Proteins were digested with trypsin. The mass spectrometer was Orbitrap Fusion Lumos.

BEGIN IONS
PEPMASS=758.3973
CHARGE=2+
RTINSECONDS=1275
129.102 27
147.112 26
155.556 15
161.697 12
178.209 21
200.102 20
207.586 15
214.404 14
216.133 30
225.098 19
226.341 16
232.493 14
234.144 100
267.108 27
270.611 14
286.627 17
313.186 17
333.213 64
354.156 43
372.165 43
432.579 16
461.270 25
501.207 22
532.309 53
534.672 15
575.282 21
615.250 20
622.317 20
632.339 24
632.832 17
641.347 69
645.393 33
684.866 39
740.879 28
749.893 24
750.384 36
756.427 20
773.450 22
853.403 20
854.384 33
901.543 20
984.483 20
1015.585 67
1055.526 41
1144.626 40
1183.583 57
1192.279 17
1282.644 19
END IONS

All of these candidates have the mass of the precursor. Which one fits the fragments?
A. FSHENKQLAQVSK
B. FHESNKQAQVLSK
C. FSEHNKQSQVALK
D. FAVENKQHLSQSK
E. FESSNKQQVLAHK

FSHENKQLAQVSK, labeled A. Count the b and y ions that match: 19 for A, 10 for B, 9 for C, 4 for D and 2 for E.

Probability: 0.99
Peak annotations: y1-H2O at 129.102, y1 at 147.112, internal AQ at 200.102, y2-H2O at 216.133, internal SH at 225.098, y2 at 234.144, internal HE at 267.108, internal QLA at 313.186, y3 at 333.213, b3-H2O at 354.156, b3 at 372.165, y4 at 461.270, b4 at 501.207, y5 at 532.309, b5 at 615.250, y11-H2O++ at 632.339, b11-H2O++ at 632.832, y11++ at 641.347, y6 at 645.393, y12++ at 684.866, p-NH3++ at 749.893, y7-NH3 at 756.427, y7 at 773.450, b7-H2O at 853.403, b7-NH3 at 854.384, y8 at 901.543, b8 at 984.483, y9 at 1015.585, b9 at 1055.526, y10 at 1144.626, b10 at 1183.583, b11 at 1282.644